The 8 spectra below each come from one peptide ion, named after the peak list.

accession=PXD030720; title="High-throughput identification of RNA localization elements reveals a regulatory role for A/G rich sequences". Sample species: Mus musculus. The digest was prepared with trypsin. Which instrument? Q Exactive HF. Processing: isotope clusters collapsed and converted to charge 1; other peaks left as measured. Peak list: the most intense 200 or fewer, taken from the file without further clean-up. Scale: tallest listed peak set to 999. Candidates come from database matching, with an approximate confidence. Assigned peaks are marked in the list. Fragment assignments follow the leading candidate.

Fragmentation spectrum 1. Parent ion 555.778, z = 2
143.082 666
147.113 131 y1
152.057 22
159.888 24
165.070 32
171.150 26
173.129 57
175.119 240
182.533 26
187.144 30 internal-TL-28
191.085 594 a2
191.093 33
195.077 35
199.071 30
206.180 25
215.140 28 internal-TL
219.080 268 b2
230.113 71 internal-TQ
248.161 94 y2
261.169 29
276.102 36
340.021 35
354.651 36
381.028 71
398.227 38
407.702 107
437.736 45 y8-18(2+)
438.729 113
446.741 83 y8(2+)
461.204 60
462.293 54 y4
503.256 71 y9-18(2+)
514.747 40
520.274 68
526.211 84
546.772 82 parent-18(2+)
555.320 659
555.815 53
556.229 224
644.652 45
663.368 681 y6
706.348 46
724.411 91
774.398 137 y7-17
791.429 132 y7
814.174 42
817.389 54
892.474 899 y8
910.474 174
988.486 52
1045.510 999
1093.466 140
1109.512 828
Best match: SMTQSNTLTK
Match confidence: firm, 99%
Calculated mass: 1109.5387 Da
Source protein: Serine/threonine-protein kinase MRCK beta (Cdc42bpb, Q7TT50)

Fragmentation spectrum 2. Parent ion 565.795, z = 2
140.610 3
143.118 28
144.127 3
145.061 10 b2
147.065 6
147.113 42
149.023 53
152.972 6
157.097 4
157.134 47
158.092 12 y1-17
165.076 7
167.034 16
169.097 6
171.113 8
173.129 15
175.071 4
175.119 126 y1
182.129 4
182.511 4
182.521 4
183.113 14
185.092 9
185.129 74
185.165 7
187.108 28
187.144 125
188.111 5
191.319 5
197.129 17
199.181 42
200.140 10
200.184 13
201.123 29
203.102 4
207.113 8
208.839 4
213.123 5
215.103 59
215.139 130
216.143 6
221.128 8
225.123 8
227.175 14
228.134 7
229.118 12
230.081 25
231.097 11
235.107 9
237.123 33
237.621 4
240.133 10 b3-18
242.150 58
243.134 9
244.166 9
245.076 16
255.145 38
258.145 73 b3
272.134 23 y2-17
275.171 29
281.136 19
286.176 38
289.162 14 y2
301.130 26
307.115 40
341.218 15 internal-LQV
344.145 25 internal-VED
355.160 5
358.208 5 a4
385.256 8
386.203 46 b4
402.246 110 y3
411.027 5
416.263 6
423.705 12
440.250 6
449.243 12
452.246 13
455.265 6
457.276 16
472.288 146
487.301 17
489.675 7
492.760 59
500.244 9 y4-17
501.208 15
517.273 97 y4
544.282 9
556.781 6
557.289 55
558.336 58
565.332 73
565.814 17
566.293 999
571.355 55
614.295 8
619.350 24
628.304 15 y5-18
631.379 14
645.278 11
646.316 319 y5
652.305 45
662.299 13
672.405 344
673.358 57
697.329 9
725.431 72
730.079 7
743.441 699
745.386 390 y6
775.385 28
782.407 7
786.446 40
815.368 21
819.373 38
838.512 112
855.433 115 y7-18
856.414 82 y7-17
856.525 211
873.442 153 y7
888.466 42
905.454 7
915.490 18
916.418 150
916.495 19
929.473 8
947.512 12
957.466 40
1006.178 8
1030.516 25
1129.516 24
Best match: SGLQVEDLNR
Match confidence: firm, 99%
Calculated mass: 1129.5728 Da
Source protein: Folylpolyglutamate synthase, mitochondrial (Fpgs, P48760)

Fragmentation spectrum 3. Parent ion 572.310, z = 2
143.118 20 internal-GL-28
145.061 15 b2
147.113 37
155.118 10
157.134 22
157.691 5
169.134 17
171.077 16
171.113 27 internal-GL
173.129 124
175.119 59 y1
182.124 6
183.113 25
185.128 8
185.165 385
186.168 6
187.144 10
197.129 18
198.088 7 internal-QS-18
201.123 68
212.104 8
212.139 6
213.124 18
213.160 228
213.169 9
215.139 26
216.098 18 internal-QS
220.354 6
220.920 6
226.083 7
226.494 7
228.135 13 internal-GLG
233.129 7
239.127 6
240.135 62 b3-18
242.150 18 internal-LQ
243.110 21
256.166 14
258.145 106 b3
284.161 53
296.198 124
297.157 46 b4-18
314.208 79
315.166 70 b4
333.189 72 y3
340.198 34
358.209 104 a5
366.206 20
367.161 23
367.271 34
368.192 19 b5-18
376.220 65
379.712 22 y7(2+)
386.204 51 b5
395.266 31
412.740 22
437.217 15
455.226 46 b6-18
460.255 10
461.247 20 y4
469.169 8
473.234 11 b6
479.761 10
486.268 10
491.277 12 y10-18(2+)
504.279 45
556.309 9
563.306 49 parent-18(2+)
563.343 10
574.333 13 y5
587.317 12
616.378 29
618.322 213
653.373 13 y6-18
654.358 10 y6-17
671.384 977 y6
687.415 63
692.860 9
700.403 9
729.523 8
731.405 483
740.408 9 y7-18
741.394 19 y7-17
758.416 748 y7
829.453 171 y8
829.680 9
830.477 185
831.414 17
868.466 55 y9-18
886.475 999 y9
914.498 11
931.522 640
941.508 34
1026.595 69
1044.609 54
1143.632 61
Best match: SGLGASPLQSAR
Match confidence: firm, 99%
Calculated mass: 1142.6044 Da
Source protein: AMP deaminase 2 (Ampd2, Q9DBT5)

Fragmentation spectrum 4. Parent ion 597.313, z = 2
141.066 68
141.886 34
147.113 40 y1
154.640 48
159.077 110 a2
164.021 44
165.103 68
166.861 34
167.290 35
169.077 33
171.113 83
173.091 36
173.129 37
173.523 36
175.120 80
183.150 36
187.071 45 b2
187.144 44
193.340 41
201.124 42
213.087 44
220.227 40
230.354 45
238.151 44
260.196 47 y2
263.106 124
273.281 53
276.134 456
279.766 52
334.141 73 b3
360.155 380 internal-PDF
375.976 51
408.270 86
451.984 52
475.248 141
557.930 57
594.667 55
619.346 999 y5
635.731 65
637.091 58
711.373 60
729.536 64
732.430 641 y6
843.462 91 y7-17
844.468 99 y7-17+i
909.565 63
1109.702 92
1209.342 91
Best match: GEFQLPDFLK
Match confidence: firm, 99%
Calculated mass: 1192.6128 Da
Source protein: Protein-tyrosine sulfotransferase 1 (Tpst1, O70281)

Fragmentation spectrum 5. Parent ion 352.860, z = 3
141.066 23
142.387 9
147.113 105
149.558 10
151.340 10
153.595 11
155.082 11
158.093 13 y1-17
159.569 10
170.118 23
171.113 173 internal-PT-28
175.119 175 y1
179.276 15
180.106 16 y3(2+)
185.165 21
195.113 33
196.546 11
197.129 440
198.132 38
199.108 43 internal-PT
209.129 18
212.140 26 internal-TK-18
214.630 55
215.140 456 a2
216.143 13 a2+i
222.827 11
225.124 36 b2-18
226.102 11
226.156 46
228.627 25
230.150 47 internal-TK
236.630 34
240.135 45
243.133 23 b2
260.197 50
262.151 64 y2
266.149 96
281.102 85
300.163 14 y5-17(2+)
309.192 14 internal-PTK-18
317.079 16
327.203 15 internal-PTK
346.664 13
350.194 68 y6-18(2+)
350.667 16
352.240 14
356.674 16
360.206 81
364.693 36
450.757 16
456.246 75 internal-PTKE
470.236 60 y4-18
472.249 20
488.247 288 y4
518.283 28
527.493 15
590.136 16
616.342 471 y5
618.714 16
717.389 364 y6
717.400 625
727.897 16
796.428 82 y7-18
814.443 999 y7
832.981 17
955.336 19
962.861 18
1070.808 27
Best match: ELPTKEPSR
Match confidence: firm, 99%
Calculated mass: 1055.5611 Da
Source protein: Ataxin-2-like protein (Atxn2l, Q7TQH0)

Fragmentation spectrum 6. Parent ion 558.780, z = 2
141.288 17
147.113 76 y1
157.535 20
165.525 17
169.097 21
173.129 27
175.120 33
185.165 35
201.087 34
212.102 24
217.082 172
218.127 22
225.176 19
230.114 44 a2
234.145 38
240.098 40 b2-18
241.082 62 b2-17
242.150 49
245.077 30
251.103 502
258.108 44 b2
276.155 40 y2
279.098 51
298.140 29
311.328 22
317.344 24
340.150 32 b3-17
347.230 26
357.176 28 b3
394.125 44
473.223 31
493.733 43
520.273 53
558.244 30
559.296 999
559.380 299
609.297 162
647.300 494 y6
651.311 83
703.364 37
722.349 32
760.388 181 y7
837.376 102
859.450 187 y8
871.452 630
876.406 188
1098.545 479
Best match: QEVIGDQAEK
Match confidence: firm, 99%
Calculated mass: 1115.5459 Da

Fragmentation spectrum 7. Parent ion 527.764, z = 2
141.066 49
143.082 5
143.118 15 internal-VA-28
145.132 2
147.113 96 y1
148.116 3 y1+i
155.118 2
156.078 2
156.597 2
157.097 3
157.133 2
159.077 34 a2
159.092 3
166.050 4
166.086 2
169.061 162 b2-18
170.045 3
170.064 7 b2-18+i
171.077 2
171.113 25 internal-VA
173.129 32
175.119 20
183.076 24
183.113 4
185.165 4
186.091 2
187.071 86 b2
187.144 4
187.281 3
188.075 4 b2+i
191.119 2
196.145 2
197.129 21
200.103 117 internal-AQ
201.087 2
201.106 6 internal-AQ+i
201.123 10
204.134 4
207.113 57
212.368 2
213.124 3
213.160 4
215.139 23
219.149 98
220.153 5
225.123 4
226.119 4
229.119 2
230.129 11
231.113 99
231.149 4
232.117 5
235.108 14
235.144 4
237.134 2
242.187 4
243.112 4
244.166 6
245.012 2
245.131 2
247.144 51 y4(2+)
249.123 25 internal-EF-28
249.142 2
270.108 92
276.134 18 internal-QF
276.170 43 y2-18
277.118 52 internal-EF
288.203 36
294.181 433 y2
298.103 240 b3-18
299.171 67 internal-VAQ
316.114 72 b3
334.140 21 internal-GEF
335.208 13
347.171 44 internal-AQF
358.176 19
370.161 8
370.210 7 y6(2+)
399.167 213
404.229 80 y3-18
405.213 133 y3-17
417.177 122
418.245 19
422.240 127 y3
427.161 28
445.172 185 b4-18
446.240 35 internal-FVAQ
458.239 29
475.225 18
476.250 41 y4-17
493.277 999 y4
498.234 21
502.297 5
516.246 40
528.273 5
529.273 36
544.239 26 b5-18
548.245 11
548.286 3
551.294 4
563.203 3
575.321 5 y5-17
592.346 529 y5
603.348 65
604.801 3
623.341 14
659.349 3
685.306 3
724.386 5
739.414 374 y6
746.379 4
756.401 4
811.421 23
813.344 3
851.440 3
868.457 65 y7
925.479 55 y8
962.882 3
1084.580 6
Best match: EGEFVAQFK
Match confidence: firm, 99%
Calculated mass: 1053.5131 Da
Source protein: Proliferation-associated protein 2G4 (Pa2g4, P50580)

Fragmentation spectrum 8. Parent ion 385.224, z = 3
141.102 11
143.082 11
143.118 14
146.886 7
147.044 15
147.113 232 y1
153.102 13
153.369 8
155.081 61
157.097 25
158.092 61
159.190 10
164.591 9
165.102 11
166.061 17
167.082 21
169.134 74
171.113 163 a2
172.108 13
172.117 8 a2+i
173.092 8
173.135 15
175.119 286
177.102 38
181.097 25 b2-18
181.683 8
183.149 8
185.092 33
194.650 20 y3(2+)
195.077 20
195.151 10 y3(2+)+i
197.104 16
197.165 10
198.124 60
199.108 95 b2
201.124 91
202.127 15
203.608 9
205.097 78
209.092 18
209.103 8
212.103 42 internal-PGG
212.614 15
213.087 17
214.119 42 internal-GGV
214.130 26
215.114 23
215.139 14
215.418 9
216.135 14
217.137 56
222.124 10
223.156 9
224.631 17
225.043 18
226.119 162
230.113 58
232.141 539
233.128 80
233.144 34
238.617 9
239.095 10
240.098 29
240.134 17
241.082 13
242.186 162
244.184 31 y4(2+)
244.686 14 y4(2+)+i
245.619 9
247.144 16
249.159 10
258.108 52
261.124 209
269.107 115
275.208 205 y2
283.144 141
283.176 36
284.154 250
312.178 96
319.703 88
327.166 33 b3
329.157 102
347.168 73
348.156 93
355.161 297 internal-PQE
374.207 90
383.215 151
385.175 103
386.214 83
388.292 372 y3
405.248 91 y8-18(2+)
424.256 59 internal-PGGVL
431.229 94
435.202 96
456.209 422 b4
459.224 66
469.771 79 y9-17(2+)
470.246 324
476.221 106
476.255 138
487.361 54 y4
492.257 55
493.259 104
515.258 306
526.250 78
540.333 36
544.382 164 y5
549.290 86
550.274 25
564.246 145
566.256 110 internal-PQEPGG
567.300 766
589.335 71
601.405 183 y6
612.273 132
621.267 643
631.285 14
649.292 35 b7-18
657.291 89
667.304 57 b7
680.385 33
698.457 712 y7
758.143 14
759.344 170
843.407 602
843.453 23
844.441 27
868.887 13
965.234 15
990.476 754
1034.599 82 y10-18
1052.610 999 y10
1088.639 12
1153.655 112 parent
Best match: TPQEPGGVLKK
Match confidence: firm, 99%
Calculated mass: 1152.6503 Da
Source protein: Guanine nucleotide-binding protein-like 1 (Gnl1, P36916)